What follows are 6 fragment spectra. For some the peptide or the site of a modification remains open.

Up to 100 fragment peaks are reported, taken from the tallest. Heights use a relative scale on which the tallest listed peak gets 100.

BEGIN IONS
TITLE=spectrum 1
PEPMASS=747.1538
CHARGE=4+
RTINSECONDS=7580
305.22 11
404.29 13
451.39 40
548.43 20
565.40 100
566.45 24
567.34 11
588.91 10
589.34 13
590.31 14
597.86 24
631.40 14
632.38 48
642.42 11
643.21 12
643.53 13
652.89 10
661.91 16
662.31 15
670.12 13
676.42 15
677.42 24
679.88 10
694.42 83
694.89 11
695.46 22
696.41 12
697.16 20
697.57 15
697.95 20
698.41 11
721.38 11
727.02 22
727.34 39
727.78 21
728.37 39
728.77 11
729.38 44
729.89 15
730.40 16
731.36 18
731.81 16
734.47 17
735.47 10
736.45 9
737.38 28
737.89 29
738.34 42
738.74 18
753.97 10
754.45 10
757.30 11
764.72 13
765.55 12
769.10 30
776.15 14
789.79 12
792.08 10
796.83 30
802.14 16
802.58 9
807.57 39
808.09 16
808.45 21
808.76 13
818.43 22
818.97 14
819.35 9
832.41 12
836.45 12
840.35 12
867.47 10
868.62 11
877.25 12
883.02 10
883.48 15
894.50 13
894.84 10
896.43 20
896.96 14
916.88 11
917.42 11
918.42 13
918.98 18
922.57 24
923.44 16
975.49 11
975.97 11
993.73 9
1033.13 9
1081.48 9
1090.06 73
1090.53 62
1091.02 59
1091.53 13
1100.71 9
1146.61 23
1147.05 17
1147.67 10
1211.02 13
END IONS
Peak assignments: 451.39 y1, 565.40 y2, 694.42 y3, 807.57 y4, 922.57 y5, 796.83 y11(2+), 832.41 y12(2+), 896.43 y13(2+), 597.86 b8(2+), 661.91 b9(2+), 697.57 b10(2+), 753.97 b11(2+), 883.02 b13(2+), 1090.06 b17(2+), 1146.61 b18(2+), 677.42 y3-NH3, 566.45 y2+i, 923.44 y5+i
Best match: LASYLDK(itraq8)VQALEEANNDLENK(itraq8), confident, 99%
Mods: an iTRAQ 8-plex tag on K7 and an iTRAQ 8-plex tag on K21
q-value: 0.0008
From protein: Keratin, type I cytoskeletal 9 (KRT9, P35527)
Residues whose order the peaks leave open: L1-V8, A14-N16

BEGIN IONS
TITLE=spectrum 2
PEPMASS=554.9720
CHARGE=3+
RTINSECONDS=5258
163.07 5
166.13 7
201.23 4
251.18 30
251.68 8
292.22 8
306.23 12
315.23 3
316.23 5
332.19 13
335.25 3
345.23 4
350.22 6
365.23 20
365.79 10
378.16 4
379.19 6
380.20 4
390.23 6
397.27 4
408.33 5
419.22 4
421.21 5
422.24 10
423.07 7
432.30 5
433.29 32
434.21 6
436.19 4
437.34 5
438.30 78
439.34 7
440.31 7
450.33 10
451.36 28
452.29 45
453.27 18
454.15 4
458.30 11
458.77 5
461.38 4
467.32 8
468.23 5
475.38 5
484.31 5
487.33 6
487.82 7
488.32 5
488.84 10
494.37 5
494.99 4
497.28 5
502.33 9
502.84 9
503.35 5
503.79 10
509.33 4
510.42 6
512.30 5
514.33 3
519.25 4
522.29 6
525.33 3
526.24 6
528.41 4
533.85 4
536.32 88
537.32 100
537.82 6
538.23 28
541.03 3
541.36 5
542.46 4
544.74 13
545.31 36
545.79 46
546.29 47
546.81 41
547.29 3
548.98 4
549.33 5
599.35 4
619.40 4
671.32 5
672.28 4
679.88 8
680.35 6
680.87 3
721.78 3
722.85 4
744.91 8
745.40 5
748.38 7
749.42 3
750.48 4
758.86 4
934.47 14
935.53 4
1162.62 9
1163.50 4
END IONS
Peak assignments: 251.18 y4(2+), 365.23 y6(2+), 458.30 y8(2+), 306.23 y8(3+), 433.29 b1, 619.40 b3, 748.38 b4, 934.47 b6, 1162.62 b8, 744.91 b11(2+), 502.33 b2-H2O, 434.21 b1+i, 749.42 b4+i, 935.53 b6+i, 1163.50 b8+i
Best match: (itraq8)-QSVEADIN(deam)GLRR, tentative, 40%

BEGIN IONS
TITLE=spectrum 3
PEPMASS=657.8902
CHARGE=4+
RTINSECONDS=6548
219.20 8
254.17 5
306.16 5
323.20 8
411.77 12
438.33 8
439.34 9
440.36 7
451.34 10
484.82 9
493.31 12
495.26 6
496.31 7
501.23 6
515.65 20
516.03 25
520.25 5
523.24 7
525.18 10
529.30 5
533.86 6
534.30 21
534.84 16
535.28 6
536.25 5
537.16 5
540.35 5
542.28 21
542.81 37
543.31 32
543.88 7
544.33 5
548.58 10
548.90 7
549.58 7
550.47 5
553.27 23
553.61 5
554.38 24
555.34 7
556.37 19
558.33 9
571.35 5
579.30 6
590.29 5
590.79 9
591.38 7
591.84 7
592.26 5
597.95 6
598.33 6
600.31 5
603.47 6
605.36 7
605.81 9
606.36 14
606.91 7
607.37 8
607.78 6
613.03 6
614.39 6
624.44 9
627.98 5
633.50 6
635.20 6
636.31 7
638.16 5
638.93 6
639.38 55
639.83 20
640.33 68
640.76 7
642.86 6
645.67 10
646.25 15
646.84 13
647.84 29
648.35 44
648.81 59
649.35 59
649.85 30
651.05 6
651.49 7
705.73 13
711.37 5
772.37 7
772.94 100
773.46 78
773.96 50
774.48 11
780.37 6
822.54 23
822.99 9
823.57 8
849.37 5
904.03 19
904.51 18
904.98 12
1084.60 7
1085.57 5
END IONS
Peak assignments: 534.30 y4, 605.36 y5, 624.44 y8(2+), 772.94 y11(2+), 516.03 y11(3+), 822.99 y12(2+), 904.03 y13(2+), 411.77 b5(2+), 493.31 b6(2+), 1084.60 b7, 542.81 b7(2+), 1085.57 b7+i
Best match: K(itraq8)AGNFYVPAEPK(itraq8)LAFVIR, leaning, 75%

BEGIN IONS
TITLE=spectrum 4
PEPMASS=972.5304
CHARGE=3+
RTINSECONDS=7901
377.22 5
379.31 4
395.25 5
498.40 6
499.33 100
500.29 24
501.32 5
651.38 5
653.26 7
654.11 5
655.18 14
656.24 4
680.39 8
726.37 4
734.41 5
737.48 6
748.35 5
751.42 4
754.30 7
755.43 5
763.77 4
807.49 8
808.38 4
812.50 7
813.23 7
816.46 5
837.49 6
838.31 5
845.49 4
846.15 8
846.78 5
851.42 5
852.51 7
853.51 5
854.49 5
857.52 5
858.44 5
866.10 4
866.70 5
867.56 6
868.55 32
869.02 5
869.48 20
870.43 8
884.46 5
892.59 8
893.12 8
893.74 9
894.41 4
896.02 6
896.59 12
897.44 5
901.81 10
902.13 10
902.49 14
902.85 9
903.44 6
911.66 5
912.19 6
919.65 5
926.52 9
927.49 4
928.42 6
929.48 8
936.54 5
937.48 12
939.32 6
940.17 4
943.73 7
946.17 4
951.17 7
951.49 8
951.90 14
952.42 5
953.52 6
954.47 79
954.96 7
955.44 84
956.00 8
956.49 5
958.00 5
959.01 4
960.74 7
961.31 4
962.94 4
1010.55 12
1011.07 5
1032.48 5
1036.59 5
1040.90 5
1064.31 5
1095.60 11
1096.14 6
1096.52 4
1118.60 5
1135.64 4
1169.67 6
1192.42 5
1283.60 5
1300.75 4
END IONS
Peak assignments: 680.39 y3, 751.42 y4, 852.51 y5, 1036.59 y7, 1010.55 y16(2+), 1095.60 y18(2+), 901.81 y22(3+), 726.37 b6, 896.59 y14(2+) or b8, 853.51 y5+i
Best match: VIHDNFGIVEGLM(ox)TTVHAITATQK(itraq8), leaning, 70%

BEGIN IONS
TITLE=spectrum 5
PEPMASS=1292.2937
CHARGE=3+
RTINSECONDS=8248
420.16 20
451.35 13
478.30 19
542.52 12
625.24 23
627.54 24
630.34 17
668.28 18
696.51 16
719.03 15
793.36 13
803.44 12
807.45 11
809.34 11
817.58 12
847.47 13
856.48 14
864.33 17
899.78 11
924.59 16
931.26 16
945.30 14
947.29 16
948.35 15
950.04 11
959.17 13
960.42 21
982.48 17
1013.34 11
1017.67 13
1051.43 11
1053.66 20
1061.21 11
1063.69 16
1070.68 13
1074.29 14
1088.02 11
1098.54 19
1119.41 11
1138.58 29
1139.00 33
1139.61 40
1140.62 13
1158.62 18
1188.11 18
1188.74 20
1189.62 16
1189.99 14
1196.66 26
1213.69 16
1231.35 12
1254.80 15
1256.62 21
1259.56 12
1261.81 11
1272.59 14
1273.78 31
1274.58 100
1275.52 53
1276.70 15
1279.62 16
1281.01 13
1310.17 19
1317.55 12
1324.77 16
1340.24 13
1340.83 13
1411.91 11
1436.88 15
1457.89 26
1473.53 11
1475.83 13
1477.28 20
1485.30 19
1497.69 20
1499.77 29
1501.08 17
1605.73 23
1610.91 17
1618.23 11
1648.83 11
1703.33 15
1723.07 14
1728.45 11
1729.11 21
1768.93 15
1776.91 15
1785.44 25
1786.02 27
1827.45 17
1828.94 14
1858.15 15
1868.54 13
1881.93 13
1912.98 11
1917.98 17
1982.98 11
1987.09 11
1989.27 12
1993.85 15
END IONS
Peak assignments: 451.35 y1, 696.51 y4, 924.59 y6, 1053.66 y7, 1499.77 y12, 1340.24 y22(2+), 1728.45 y28(2+), 420.16 b1, 1196.66 b7, 1768.93 b12, 1881.93 b13, 1139.00 b16(2+), 1188.74 b17(2+), 1411.91 b22(2+), 807.45 y5-H2O, 1279.62 b8-H2O
Best match: (itraq8)-DIENQYETQITQ(deam)IEHEVSSSGQEVQ(deam)SSAK(itraq8), tentative, 40%; (itraq8)-DIENQYETQ(deam)ITQIEHEVSSSGQEVQ(deam)SSAK(itraq8), doubtful, 30%; (itraq8)-DIENQYETQITQIEHEVSSSGQ(deam)EVQ(deam)SSAK(itraq8), doubtful, 5%

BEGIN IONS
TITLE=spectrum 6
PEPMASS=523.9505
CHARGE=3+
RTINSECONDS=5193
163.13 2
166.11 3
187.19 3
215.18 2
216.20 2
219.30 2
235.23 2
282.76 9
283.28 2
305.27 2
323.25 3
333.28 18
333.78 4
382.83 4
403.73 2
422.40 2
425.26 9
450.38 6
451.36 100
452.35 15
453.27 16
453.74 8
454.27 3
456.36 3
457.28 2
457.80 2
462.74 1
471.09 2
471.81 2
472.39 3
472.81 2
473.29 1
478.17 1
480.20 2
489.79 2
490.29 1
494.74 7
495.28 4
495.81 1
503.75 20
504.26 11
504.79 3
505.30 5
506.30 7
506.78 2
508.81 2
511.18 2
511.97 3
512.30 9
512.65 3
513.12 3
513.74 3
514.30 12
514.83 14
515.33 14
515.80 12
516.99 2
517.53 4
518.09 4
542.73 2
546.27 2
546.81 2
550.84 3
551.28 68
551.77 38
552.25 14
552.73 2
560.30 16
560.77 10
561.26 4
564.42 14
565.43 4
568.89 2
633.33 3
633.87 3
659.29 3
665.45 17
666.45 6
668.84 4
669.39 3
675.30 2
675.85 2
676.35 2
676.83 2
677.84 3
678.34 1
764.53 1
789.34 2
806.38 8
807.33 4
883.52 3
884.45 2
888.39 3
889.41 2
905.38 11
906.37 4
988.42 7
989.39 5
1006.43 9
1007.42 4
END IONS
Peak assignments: 451.36 y1, 564.42 y2, 282.76 y2(2+), 665.45 y3, 333.28 y3(2+), 456.36 y5(2+), 677.84 y9(2+), 216.20 b2, 659.29 b6, 806.38 b7, 905.38 b8, 453.27 b8(2+), 1006.43 b9, 503.75 b9(2+), 560.30 b10(2+), 988.42 b9-H2O, 551.28 b10-H2O(2+), 452.35 y1+i, 565.43 y2+i, 666.45 y3+i, 807.33 b7+i, 906.37 b8+i, 1007.42 b9+i
Best match: TNAENEFVTIK(itraq8), confident, 99%
Mods: an iTRAQ 8-plex tag on K11
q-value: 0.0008
From protein: Keratin, type II cytoskeletal 1 (KRT1, P04264)
Residues whose order the peaks leave open: T1-N2, A3-E6

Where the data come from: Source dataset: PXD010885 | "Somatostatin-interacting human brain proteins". Material from Homo sapiens was analysed. Affinity capture interactome study identifying human brain proteins that bind somatostatin. Biotinylated SST28, SST14 and a truncated control peptide (SST14Δ7–10) were used as baits on streptavidin beads with frontal lobe extracts from three non-dementia brains; eluates were iTRAQ 8-plex labelled and pooled for relative quantitation. Sample conditions: material: brain frontal lobe extract; clinical group: non-dementia postmortem; extract: streptavidin affinity capture eluate with biotinylated somatostatin peptide baits; mixed baits: SST28, SST14, SST14Δ7–10 control. The peptides result from digestion with trypsin. The fragmentation method was CID, and the measurements were made on Orbitrap Fusion ETD. Fragment m/z values are accurate only to about 0.5.